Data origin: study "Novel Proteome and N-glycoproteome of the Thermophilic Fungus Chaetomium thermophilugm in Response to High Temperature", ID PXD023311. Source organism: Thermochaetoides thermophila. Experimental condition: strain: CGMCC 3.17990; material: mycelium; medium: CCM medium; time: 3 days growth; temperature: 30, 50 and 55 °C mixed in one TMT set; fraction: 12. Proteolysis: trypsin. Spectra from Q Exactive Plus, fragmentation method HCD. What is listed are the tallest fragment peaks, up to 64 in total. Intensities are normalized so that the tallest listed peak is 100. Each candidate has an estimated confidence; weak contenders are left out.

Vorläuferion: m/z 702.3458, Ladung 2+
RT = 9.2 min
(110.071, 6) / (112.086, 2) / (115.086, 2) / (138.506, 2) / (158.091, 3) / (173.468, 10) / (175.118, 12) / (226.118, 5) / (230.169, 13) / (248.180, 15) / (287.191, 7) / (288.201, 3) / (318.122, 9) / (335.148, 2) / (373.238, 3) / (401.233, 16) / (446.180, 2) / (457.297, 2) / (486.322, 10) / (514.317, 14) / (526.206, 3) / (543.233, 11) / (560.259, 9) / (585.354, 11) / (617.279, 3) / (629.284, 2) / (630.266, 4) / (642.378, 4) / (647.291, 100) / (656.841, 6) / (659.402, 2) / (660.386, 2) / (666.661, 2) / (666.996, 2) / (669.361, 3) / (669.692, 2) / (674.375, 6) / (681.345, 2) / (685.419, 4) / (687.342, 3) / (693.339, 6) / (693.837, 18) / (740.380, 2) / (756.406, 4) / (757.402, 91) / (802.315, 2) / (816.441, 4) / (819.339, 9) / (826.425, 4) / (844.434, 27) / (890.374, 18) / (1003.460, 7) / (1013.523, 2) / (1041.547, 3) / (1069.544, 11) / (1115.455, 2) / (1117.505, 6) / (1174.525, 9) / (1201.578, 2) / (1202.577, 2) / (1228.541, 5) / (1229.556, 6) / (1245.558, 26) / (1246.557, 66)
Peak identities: y1 +R 175.118; y2 +C(cam) 335.148; y4 +PQ 560.259; y5 +S 647.291; y7 +GD 819.339; y8 +A 890.374; y9 +I 1003.460; y10 +N 1117.505; b1 +(tmt)-G 287.191; b2 +N 401.233; b3 +I 514.317; b4 +A 585.354; b5 +G 642.378; b6 +D 757.402; b7 +S 844.434; b9 +PQ 1069.544; y1-NH3 158.091; y2-NH3 318.122; y3-NH3 446.180; y4-NH3 543.233; y5-H2O 629.284; y5-NH3 630.266; y7-NH3 802.315; b6-NH3 740.380; b7-H2O 826.425; a2 373.238; a3 486.322; a7 816.441; a9 1041.547; precursor-H2O 2+ 693.339; precursor-NH3 2+ 693.837; internal-PQ 226.118; imm. R-NH3 112.086; intact tag 230.169
Putative IDs:
#1 (tmt)-GNIAGDSPQC(cam)R (0.99)
PTMs: a TMT 6/10/11-plex tag on the N-terminus and carbamidomethylation on C10; Calculated monoisotopic mass: 1402.6826 Da; Explained intensity: 69%; Bonds covered: 9 of 10; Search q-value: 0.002; Source protein: Importin subunit alpha (CTHT_0052900, G0SDT2); Organism: Chaetomium thermophilum; Termini: one end was not made by the enzyme